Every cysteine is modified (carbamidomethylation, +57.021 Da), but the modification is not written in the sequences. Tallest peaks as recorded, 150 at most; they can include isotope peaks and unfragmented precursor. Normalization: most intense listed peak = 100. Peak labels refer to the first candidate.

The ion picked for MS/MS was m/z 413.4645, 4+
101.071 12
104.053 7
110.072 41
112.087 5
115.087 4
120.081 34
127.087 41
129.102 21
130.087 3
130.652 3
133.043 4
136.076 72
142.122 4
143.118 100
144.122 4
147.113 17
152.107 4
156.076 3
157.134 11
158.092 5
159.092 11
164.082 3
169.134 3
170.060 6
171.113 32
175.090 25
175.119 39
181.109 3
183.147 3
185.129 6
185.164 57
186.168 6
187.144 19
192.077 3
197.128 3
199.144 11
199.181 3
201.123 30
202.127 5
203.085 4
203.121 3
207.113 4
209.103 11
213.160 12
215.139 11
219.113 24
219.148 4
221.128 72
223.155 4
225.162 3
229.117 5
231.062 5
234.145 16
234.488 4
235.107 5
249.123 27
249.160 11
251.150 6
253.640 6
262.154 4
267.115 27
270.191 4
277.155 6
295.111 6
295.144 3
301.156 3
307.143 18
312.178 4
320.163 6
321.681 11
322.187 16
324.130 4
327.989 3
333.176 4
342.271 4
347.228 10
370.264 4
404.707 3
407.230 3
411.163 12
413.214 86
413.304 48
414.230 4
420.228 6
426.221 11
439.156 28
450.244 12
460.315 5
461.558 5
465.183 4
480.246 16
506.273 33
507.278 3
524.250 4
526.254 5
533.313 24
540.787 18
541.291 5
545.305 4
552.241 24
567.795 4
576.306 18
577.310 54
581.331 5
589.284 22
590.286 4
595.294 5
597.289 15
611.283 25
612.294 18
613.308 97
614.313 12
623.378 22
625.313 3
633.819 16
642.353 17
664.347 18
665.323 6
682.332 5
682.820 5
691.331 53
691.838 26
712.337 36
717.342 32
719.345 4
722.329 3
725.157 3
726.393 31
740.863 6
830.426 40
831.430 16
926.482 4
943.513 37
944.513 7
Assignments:
* 101.071 = imm(Q)
* 110.072 = imm(H)
* 112.087 = imm(R-NH3)
* 136.076 = imm(Y)
* 143.118 = a2
* 144.122 = a2 M+1
* 158.092 = y1-NH3
* 171.113 = b2
* 175.119 = y1
* 295.144 = y4++
* 312.178 = y2
* 322.187 = int(AHL)
* 324.130 = int(DAH)
* 426.221 = y3
* 439.156 = int(N[Deamidated]DAH)
* 540.787 = y8++
* 541.291 = y8++ M+1
* 567.795 = y9-NH3++
* 576.306 = y9++
* 589.284 = y4
* 590.286 = y4 M+1
* 613.308 = b11++
* 625.313 = y10-NH3++
* 633.819 = y10++
* 682.332 = y11-H2O++
* 682.820 = y11-NH3++
* 691.331 = y11++
* 691.838 = y11++ M+1
* 717.342 = y5
* 740.863 = y12++
* 830.426 = y6
* 831.430 = y6 M+1
* 926.482 = y7-NH3
* 943.513 = y7
* 944.513 = y7 M+1
Peptide candidates:
1) VAVN[Deamidated]DAHLLQYNHR | near certain, 98%
PTMs: deamidation on N4; Formula: C72H111N23O22; Precursor mass error: +0.9 ppm; Explained intensity: 38%; Source protein: Galectin-3 (LGALS3, P17931); Location: 211-224; Organism: Homo sapiens; Residues whose order the peaks leave open: V1-A2

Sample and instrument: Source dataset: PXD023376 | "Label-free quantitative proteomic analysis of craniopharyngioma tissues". The sample was taken from Homo sapiens. The digesting enzyme was trypsin. How were the spectra acquired? On Q Exactive Plus, using HCD.